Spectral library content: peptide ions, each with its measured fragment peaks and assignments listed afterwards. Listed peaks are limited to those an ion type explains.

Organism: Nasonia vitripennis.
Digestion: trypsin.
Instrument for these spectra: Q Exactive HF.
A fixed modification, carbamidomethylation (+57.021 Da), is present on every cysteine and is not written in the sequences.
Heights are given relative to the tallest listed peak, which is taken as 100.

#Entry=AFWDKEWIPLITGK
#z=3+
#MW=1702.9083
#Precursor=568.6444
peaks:
#1 1056.604:3 y9
#2 963.433:30 b7
#3 935.434:7 a7
#4 927.565:5 y8
#5 777.355:19 b6
#6 759.346:7 b6-H2O
#7 743.407:4 y12++
#8 648.312:4 b5
#9 628.402:100 y6
#10 610.389:4 y6-H2O
#11 559.246:10 int(WDKE)
#12 531.349:14 y5
#13 520.219:4 b4
#14 430.210:6 int(WDK)
#15 425.273:7 int(PLIT)
#16 418.265:26 y4
#17 405.189:3 b3
#18 324.227:9 int(IPL)
#19 314.704:36 y6++
#20 305.181:36 y3
#21 287.171:3 y3-H2O
#22 244.129:4 int(DK)
#23 219.112:11 b2
#24 215.138:5 int(IT)
#25 211.144:25 int(IP)
#26 204.134:10 y2
#27 201.123:14 y4-NH3++
#28 191.118:37 a2
#29 183.149:18 int(IP-CO)
#30 159.091:30 immonium W
#31 147.113:9 y1
#32 130.086:6 y1-NH3
#33 129.102:23 y1-H2O
#34 120.081:61 immonium F
Certainty: 0.99

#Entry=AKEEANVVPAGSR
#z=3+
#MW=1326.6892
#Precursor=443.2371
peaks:
#1 742.371:23 b7
#2 725.349:8 b7-NH3
#3 724.364:2 b7-H2O
#4 714.376:3 a7
#5 643.303:11 b6
#6 626.276:9 b6-NH3
#7 586.332:1 y6
#8 529.262:3 b5
#9 487.261:100 y5
#10 470.237:5 y5-NH3
#11 469.249:3 y5-H2O
#12 458.224:1 b4
#13 427.232:1 y9-NH3++
#14 426.741:1 y9-H2O++
#15 390.208:8 y4
#16 322.155:1 b6++
#17 319.171:5 y3
#18 258.145:3 int(KE)
#19 244.134:20 y5++
#20 240.134:6 int(KE-H2O)
#21 175.120:8 y1
#22 169.097:2 int(PA)
#23 158.092:1 y1-NH3
#24 141.102:4 int(PA-CO)
#25 102.055:2 immonium E
Certainty: 0.98

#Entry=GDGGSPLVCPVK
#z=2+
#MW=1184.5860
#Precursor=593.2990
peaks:
#1 899.494:7 y8
#2 812.469:82 y7
#3 602.334:17 y5
#4 503.263:28 y4
#5 470.247:8 y9-NH3++
#6 441.251:10 y8-H2O++
#7 406.738:35 y7++
#8 374.130:10 b5
#9 356.119:20 b5-H2O
#10 343.233:24 y3
#11 269.087:7 b4-H2O
#12 230.076:8 b3
#13 211.144:8 int(PL)
#14 202.083:9 a3
#15 197.128:8 int(PV)
#16 185.092:7 int(SP)
#17 183.149:10 int(PL-CO)
#18 173.056:12 b2
#19 169.133:6 int(PV-CO)
#20 147.112:40 y1
#21 145.060:9 a2
#22 130.086:23 y1-NH3
#23 129.102:100 y1-H2O
#24 88.040:6 immonium D
#25 86.097:83 immonium L/I
#26 84.081:37 immonium K-NH3
Certainty: 0.99

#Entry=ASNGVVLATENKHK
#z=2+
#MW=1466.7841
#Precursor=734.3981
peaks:
#1 1039.590:100 y9
#2 1022.556:6 y9-NH3
#3 940.516:78 y8
#4 922.507:6 y8-H2O
#5 827.437:53 y7
#6 756.406:39 y6
#7 725.886:23 precursor-NH3++
#8 725.393:16 precursor-H2O++
#9 655.360:19 y5
#10 528.279:6 b6
#11 526.309:9 y4
#12 429.209:27 b5
#13 412.182:21 b5-NH3
#14 411.197:7 b5-H2O
#15 401.212:36 a5
#16 358.172:6 int(SNGV)
#17 330.140:33 b4
#18 284.170:20 y2
#19 271.139:8 int(NGV)
#20 266.161:7 y2-H2O
#21 129.102:24 y1-H2O
#22 110.071:7 immonium H
Certainty: 0.99

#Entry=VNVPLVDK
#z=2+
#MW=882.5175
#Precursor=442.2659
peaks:
#1 784.448:4 y7
#2 767.426:1 y7-NH3
#3 670.411:14 y6
#4 571.343:66 y5
#5 553.328:3 y5-H2O
#6 474.291:10 y4
#7 425.239:12 int(PLVD)
#8 409.280:2 int(VPLV)
#9 361.207:16 y3
#10 313.186:6 b3
#11 310.212:13 int(VPL)
#12 296.158:1 b3-NH3
#13 286.176:8 y5++
#14 285.190:1 a3
#15 262.139:16 y2
#16 214.118:100 b2
#17 211.144:17 int(PL)
#18 197.127:2 int(VP)
#19 197.091:15 b2-NH3
#20 186.123:10 a2
#21 183.149:7 int(PL-CO)
#22 147.113:12 y1
#23 130.086:5 y1-NH3
#24 129.102:13 y1-H2O
#25 87.056:2 immonium N
#26 86.097:26 immonium L/I
#27 84.081:9 immonium K-NH3
#28 72.081:96 immonium V
#29 70.066:7 immonium P
Certainty: 0.99